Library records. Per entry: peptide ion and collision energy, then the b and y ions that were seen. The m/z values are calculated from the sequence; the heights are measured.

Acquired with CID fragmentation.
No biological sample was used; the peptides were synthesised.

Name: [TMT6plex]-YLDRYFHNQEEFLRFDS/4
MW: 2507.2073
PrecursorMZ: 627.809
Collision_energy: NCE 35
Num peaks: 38
262.627 2 y4++
368.145 2 y3
389.226 5 b4++
393.234 5 b1
408.884 4 b7+++
446.898 38 b8+++
470.758 3 b5++
474.553 5 y11+++
489.584 78 b9+++
506.318 7 b2
521.746 6 y8++
523.576 16 y12+++
524.246 23 y4
532.598 100 b10+++
544.292 9 b6++
575.612 81 b11+++
577.930 3 y13+++
585.775 2 y9++
612.822 84 b7++
621.345 10 b3
637.330 20 y5
662.330 4 b13+++
669.843 49 b8++
711.326 3 y11++
714.364 14 b14+++
733.873 18 b9++
763.387 7 b15+++
777.446 1 b4
784.399 51 y6
798.394 12 b10++
801.729 51 b16+++
862.915 23 b11++
866.392 1 y13++
913.441 36 y7
936.449 5 b12++
1042.484 21 y8
1087.577 1 b6
1170.543 2 y9

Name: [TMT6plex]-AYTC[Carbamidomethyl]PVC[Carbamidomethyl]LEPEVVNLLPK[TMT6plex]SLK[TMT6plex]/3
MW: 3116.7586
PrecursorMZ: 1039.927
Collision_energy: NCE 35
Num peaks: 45
301.207 2 b1
376.276 8 y1
464.271 5 b2
489.360 2 y2
515.855 27 y5++
565.318 6 b3
572.397 9 y6++
576.392 6 y3
628.939 3 y7++
685.960 8 y8++
725.349 27 b4
735.495 6 y9++
785.029 9 y10++
822.402 2 b5
849.550 2 y11++
898.076 32 y12++
921.470 27 b6
933.650 5 y4
962.598 10 y13++
1019.140 13 y14++
1081.501 13 b7
1099.155 9 y15++
1143.786 25 y6
1148.689 1 y16++
1194.585 18 b8
1197.216 27 y17++
1256.871 8 y7
1271.694 3 b18++
1277.231 9 y18++
1315.210 2 b19++
1323.627 100 b9
1327.755 12 y19++
1370.914 20 y8
1371.752 20 b20++
1409.287 11 y20++
1420.680 1 b10
1469.982 13 y9
1549.723 6 b11
1569.050 3 y10
1648.791 6 b12
1747.860 5 b13
1795.146 15 y12
1861.903 3 b14
1924.188 3 y13
1974.987 3 b15

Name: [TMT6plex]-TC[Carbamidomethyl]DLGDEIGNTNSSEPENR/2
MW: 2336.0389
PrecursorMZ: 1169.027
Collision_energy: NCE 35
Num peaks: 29
331.218 1 b1
491.249 4 b2
515.257 38 y4
606.275 74 b3
644.300 3 y5
719.360 10 b4
731.332 6 y6
776.381 8 b5
818.364 8 y7
891.408 100 b6
932.407 8 y8
1020.451 35 b7
1033.454 9 y9
1133.535 24 b8
1147.497 8 y10
1190.556 4 b9
1204.519 27 y11
1304.599 10 b10
1317.603 21 y12
1405.647 4 b11
1446.646 64 y13
1519.690 6 b12
1561.672 5 y14
1606.722 4 b13
1618.694 13 y15
1693.754 2 b14
1731.778 42 y16
1822.796 26 b15
1846.805 4 y17